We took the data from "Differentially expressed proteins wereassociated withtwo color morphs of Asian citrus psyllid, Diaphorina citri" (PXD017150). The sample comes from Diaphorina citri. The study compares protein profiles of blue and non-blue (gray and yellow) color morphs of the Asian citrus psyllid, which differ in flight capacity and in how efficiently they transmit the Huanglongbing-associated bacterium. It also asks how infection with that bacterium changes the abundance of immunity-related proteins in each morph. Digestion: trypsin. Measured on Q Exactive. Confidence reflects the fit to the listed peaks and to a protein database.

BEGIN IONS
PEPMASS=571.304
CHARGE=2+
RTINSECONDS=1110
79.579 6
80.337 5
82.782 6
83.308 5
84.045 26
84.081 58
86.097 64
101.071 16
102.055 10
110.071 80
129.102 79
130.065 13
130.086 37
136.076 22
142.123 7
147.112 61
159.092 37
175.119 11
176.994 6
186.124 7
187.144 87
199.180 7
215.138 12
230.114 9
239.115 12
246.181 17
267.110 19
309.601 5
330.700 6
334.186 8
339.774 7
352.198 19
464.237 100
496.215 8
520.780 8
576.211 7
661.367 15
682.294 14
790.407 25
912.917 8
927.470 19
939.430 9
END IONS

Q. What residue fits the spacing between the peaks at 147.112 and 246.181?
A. gap=99.069; residue=valine (V); residue mass=99.068

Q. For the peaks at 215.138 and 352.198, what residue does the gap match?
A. Taking the difference yields 137.060, in agreement with histidine (H), residue mass 137.059.

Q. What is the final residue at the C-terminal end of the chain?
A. Lysine, written K.

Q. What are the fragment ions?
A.
- 147.112: y1+
- 246.181: y2+
- 661.367: y5+
- 790.407: y6+
- 927.470: y7+
- 464.237: y7++
- 520.780: y8++
- 215.138: b2+
- 352.198: b3+
- 129.102: y1-H2O+
- 130.086: y1-NH3+
- 334.186: b3-H2O+
- 187.144: a2+
- 230.114: internal-TQ
- 239.115: internal-HE-CO
- 267.110: internal-HE
- 496.215: internal-HETQ
- 84.045: Imm-E-H2O
- 84.081: Imm-K-NH3
- 86.097: Imm-L/I
- 101.071: Imm-Q
- 102.055: Imm-E
- 110.071: Imm-H
- 159.092: Imm-W

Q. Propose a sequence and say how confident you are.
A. TIHETQWVK, probability 0.99

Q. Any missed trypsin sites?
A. The peptide contains none.

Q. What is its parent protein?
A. Apyrase-like (LOC103522838, A0A1S3DS04), residues 145 to 153.

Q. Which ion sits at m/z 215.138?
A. What appears at m/z 215.138 is b2+, namely the first 2 residues (TI), charge 1+.

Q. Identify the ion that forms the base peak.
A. m/z 464.237 is y7++: the last 7 residues (HETQWVK), charge 2+.